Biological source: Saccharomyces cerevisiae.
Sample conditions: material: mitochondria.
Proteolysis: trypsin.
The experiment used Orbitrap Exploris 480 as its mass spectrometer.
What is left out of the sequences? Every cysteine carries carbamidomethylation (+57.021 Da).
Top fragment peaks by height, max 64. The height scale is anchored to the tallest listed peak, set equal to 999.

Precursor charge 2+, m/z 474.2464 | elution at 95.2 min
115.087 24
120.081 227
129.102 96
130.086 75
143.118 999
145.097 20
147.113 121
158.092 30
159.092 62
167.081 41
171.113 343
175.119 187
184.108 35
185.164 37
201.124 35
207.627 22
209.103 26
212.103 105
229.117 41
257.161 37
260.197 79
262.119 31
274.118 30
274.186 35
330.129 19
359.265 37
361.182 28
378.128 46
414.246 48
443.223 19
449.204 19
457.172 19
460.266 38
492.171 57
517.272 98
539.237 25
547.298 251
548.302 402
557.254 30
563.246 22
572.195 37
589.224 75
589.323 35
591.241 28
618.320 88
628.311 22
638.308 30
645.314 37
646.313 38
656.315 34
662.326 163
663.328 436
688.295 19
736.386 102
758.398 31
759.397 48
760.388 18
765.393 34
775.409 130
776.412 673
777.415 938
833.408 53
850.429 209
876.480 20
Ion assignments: 120.081 -> imm F, 850.429 -> y7, 147.113 -> y1, 212.103 -> b2, 736.386 -> y6, 129.102 -> y1-H2O, 260.197 -> y2, 589.224 -> b5, 130.086 -> y1-NH3, 833.408 -> y7-NH3, 572.195 -> b5-NH3, 359.265 -> y3, 589.323 -> y5, 184.108 -> a2, 457.172 -> b4-NH3, 688.295 -> b6
Assignment: PNFDDVLK
Confidence: almost certain, 99%
Modifications: none
Chemical formula: C43H66N10O14
Calculated monoisotopic mass: 946.4760 Da
Backbone bonds with an ion: 6 of 7
Species: Saccharomyces cerevisiae
Precursor neutral mass: 946.478 Da